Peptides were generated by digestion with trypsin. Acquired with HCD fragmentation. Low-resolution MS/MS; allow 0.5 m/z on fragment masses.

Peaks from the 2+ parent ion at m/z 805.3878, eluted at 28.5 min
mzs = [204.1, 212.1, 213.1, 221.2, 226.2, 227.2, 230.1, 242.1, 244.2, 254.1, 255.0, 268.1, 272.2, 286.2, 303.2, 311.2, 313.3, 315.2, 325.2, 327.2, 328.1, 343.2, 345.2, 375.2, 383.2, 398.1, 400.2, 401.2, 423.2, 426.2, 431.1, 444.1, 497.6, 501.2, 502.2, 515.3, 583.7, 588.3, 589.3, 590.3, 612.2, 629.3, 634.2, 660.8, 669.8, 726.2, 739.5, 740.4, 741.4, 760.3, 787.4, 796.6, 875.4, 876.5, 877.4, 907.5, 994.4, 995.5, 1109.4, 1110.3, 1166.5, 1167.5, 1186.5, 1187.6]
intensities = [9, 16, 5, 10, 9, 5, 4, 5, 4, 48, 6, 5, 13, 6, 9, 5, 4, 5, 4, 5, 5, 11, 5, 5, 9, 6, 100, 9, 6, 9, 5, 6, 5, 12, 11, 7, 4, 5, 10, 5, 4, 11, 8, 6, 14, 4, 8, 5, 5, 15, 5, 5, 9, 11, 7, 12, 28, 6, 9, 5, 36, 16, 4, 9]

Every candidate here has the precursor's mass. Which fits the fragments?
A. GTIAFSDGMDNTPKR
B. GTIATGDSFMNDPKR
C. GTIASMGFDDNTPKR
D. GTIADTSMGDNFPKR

B

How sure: 99%
Peaks accounted for: 303.2 = y2 | 400.2 = y3 | 515.3 = y4 | 629.3 = y5 | 760.3 = y6 | 907.5 = y7 | 994.4 = y8 | 1109.4 = y9 | 1166.5 = y10 | 634.2 = y11^2+ | 669.8 = y12^2+ | 272.2 = b3 | 343.2 = b4 | 444.1 = b5 | 501.2 = b6 | 286.2 = y2-NH3 | 383.2 = y3-NH3 | 254.1 = b3-H2O | 325.2 = b4-H2O | 426.2 = b5-H2O | 244.2 = a3 | 315.2 = a4 | 588.3 = a7 | 401.2 = y3 M+1 | 995.5 = y8 M+1 | 1110.3 = y9 M+1 | 1167.5 = y10 M+1